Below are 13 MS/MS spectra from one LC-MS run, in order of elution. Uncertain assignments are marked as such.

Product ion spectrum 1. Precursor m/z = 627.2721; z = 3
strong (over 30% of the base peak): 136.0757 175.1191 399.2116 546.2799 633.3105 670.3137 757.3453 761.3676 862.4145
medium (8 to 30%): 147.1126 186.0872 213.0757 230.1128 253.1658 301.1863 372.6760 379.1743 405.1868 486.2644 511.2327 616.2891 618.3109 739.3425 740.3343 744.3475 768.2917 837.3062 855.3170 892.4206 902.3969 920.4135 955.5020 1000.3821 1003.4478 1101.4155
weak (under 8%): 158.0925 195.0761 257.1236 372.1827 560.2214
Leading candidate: LRTDS[+79.9663]DSYTQSFSHR
Confidence: 0.95
Fragment annotation: 175.1191 y1, 399.2116 y3, 546.2799 y4, 633.3105 y5, 761.3676 y6, 862.4145 y7, 486.2644 b4, 768.2917 b6, 855.3170 b7, 560.2214 b9 2+, 158.0925 y1-NH3, 616.2891 y5-NH3, 744.3475 y6-NH3, 372.1827 y6-H2O 2+, 372.6760 y6-NH3 2+, 253.1658 b2-NH3, 670.3137 b6-H3PO4, 757.3453 b7-H3PO4, 837.3062 b7-H2O, 379.1743 b7-H3PO4 2+, 920.4135 b8-H3PO4, 1000.3821 b8-H2O, 1101.4155 b9-H2O, 511.2327 b9-H3PO4 2+, 230.1128 internal-TQ, 136.0757 immonium Y

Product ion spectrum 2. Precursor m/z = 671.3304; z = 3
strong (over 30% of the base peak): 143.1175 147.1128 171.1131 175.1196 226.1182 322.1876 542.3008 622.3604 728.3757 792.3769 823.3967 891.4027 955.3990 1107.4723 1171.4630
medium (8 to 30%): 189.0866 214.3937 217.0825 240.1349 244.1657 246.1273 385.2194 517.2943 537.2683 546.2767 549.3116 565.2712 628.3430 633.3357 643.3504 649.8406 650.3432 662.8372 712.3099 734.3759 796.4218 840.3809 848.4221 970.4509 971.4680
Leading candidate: RLDFTTNKDQPC[+57.0215]M[+15.9949]QLK selected as M+1
Confidence: 0.90
Fragment annotation: 147.1128 y1, 792.3769 y6, 385.2194 b3, 633.3357 b5, 734.3759 b6, 848.4221 b7, 546.2767 b9 2+, 728.3757 y6-CH4SO, 971.4680 y8-CH4SO, 537.2683 b9-H2O 2+

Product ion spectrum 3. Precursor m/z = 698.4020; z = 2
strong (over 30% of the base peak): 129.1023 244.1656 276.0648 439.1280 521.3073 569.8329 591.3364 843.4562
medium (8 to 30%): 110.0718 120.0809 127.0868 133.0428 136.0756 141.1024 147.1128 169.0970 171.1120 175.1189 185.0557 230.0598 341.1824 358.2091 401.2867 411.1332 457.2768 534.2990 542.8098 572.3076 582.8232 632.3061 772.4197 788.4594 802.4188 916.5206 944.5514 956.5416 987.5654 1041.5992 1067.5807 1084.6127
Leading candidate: ITPPAGATK[+43.0058]DILR
Confidence: 0.85
Fragment annotation: 175.1189 y1, 401.2867 y3, 788.4594 y6, 916.5206 y8, 987.5654 y9, 1084.6127 y10, 542.8098 y10 2+, 591.3364 y11 2+, 1067.5807 y10-NH3, 534.2990 y10-NH3 2+, 582.8232 y11-NH3 2+

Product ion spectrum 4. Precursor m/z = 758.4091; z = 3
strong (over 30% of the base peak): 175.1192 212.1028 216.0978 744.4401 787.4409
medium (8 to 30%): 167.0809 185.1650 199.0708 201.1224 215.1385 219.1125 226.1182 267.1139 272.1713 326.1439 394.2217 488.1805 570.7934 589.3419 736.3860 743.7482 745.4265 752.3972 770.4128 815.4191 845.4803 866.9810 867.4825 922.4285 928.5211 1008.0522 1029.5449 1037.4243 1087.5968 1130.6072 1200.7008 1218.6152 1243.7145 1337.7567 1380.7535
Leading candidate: TNPNNPALAHLETIPTSVGK[+43.0058]R
Confidence: 0.30
Fragment annotation: 175.1192 y1, 589.3419 y5, 787.4409 y7, 394.2217 y7 2+, 1130.6072 y10, 1243.7145 y11, 1380.7535 y12, 866.9810 y16 2+, 1029.5449 y19 2+, 216.0978 b2, 770.4128 y7-NH3, 199.0708 b2-NH3, 752.3972 p-H2O 3+, 326.1439 internal-NPN, 867.4825 y16 2+ isotope

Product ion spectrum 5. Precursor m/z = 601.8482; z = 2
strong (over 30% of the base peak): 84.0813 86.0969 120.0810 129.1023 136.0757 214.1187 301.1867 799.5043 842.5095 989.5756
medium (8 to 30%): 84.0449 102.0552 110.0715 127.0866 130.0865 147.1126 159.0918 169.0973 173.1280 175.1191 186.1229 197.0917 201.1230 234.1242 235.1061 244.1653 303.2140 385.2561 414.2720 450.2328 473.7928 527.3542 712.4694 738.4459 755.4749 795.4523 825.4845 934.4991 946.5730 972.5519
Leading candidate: VNFSGK[+43.0058]LLGPK
Confidence: 0.90
Fragment annotation: 147.1126 y1, 244.1653 y2, 301.1867 y3, 414.2720 y4, 527.3542 y5, 755.4749 y7, 842.5095 y8, 989.5756 y9, 214.1187 b2, 129.1023 y1-H2O, 130.0865 y1-NH3, 738.4459 y7-NH3, 825.4845 y8-NH3, 972.5519 y9-NH3, 197.0917 b2-NH3, 186.1229 a2, 235.1061 internal-FS, 84.0813 immonium K-NH3, 86.0969 immonium L/I, 120.0810 immonium F

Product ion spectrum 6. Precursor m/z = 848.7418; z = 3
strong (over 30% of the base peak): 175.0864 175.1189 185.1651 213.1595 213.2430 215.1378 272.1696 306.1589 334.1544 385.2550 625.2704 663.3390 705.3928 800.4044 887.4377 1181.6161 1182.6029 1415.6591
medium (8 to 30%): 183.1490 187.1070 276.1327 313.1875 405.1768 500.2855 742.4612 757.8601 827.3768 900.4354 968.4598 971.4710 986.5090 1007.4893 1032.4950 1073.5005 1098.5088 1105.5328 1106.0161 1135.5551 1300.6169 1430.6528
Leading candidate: FWFQEYKVDGEQVSHYDLPR selected as M+1
Confidence: 0.98
Fragment annotation: 175.1189 y1, 272.1696 y2, 385.2550 y3, 500.2855 y4, 663.3390 y5, 800.4044 y6, 887.4377 y7, 986.5090 y8, 1415.6591 y12, 757.8601 y13 2+, 1105.5328 y18 2+, 334.1544 b2, 1300.6169 b10, 306.1589 a2, 187.1070 internal-VS, 276.1327 internal-FQ, 405.1768 internal-FQE

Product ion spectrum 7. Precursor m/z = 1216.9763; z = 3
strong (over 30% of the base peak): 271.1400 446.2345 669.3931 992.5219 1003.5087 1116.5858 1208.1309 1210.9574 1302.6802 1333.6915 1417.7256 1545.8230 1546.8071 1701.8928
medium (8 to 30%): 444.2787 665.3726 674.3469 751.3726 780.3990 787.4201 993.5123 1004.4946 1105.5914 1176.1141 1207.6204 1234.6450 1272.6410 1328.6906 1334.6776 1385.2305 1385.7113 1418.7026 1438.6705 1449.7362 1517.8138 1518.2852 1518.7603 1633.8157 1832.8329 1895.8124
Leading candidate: NGVLTEHQLIEVNGQNTVGVKDSVISEIIDSSPR selected as M+1
Confidence: 0.45
Lower-ranked matches: NGVLTEHQLIEVN[+0.9840]GQNTVGVKDSVISEIIDSSPR, 0.40; NGVLTEHQLIEVNGQ[+0.9840]NTVGVKDSVISEIIDSSPR, 0.05
A deamidated peptide is hard to tell from a heavier isotope of the unmodified one.
Fragment annotation under the best match: 446.2345 y4, 674.3469 y6, 787.4201 y7, 1003.5087 y9, 1116.5858 y10, 1302.6802 y12, 1417.7256 y13, 1545.8230 y14, 1701.8928 y16, 1207.6204 y23 2+, 1328.6906 y25 2+, 1385.2305 y26 2+, 1517.8138 y28 2+, 271.1400 b3, 751.3726 b7, 992.5219 b9, 1105.5914 b10, 1234.6450 b11, 1333.6915 b12, 993.5123 b19-H2O 2+, 1208.1309 b23-H2O 2+, 1210.9574 p-NH3 3+

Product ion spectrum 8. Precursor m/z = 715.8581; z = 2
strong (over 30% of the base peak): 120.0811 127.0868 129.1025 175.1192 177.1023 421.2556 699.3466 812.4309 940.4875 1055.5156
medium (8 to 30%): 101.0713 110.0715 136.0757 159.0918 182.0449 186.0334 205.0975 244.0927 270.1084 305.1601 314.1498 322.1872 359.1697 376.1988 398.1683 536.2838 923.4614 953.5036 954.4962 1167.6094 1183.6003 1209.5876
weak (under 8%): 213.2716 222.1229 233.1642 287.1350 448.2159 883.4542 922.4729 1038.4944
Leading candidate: GFK[+43.0058]DQIYDVFR
Confidence: 0.90
Fragment annotation: 175.1192 y1, 322.1872 y2, 421.2556 y3, 536.2838 y4, 699.3466 y5, 812.4309 y6, 940.4875 y7, 1055.5156 y8, 205.0975 b2, 376.1988 b3, 448.2159 b7 2+, 305.1601 y2-NH3, 922.4729 y7-H2O, 923.4614 y7-NH3, 1038.4944 y8-NH3, 1209.5876 y9-NH3, 359.1697 b3-NH3, 177.1023 a2, 244.0927 internal-DQ, 287.1350 internal-K[+43.0058]D, 101.0713 immonium Q, 120.0811 immonium F, 136.0757 immonium Y

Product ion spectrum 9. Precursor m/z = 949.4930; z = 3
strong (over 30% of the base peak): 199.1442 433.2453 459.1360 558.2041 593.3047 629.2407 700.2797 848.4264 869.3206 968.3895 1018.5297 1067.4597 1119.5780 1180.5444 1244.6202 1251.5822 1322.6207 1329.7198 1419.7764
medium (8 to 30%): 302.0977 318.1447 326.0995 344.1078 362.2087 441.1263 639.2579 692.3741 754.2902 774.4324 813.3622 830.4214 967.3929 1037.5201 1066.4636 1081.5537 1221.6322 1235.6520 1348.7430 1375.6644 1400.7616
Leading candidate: VVYAVNPNAHGLLAPITGIS[+79.9663]SVPSFSR
Confidence: 0.45
Lower-ranked matches: VVYAVNPNAHGLLAPITGISS[+79.9663]VPSFSR, 0.40
Positional isomers that this scan does not fully resolve.
Fragment annotation under the best match: 593.3047 y5, 692.3741 y6, 199.1442 b2, 362.2087 b3, 433.2453 b4, 1235.6520 b12, 1348.7430 b13, 1419.7764 b14, 848.4264 y8-H3PO4, 1018.5297 y10-H3PO4, 1119.5780 y11-H3PO4, 1329.7198 y13-H3PO4, 1400.7616 y14-H3PO4

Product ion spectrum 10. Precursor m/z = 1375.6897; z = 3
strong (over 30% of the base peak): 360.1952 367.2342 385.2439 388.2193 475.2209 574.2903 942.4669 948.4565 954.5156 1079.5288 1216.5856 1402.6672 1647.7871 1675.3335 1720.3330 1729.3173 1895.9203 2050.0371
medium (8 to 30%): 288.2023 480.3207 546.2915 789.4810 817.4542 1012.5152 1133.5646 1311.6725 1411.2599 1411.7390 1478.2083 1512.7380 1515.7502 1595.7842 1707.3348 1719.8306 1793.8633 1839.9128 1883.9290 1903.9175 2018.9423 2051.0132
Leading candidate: not identified

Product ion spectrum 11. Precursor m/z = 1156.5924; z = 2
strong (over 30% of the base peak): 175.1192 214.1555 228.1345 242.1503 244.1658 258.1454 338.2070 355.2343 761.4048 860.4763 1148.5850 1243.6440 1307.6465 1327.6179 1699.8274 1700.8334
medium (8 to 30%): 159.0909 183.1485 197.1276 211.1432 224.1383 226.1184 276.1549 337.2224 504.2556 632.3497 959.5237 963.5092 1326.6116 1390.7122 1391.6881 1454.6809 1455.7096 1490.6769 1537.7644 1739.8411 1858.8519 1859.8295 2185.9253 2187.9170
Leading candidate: QLIVGTPLYGETFMSAVIDEK selected as M+1
Confidence: 0.90
Fragment annotation: 276.1549 y2, 761.4048 y7, 1699.8274 y15, 242.1503 b2, 355.2343 b3, 258.1454 y2-H2O, 224.1383 b2-H2O, 337.2224 b3-H2O, 338.2070 b3-NH3, 214.1555 a2, 1700.8334 y15 isotope

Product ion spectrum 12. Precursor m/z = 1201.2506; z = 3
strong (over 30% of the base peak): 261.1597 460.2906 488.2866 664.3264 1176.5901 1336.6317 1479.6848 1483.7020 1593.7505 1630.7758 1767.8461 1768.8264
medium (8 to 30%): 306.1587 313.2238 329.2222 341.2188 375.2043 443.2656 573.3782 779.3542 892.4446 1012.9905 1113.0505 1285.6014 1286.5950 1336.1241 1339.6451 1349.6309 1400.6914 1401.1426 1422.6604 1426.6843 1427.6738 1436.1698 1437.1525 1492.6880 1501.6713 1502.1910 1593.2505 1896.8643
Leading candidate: unassigned

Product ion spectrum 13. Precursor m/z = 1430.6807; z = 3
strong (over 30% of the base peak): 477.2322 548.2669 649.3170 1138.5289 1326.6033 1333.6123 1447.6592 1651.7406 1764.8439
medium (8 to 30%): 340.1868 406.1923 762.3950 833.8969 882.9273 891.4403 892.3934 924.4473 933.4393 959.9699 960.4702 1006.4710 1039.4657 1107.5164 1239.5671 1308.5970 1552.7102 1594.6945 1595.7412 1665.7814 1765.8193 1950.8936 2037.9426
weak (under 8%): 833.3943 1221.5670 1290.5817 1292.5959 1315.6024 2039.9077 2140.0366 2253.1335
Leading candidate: NDANPATHAFVTSPELVTAMAISGELGFNPETDELTAADGSK selected as M+1
Confidence: 0.90
Fragment annotation: 406.1923 y4, 477.2322 y5, 548.2669 y6, 649.3170 y7, 762.3950 y8, 891.4403 y9, 1006.4710 y10, 1107.5164 y11, 1333.6123 y13, 1447.6592 y14, 1594.6945 y15, 1651.7406 y16, 1950.8936 y19, 2037.9426 y20, 892.3934 b9, 1039.4657 b10, 1138.5289 b11, 1239.5671 b12, 1326.6033 b13, 1552.7102 b15, 1665.7814 b16, 833.3943 b16 2+, 1764.8439 b17, 882.9273 b17 2+, 933.4393 b18 2+, 1315.6024 y13-H2O, 1221.5670 b12-H2O, 1308.5970 b13-H2O, 924.4473 b18-H2O 2+, 959.9699 b19-H2O 2+, 960.4702 b19-NH3 2+, 340.1868 internal-PEL, 833.8969 b16 2+ isotope

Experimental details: The origin of the sample is Dreissena polymorpha. Protein digestion was performed with trypsin. The measurements were made on Q Exactive.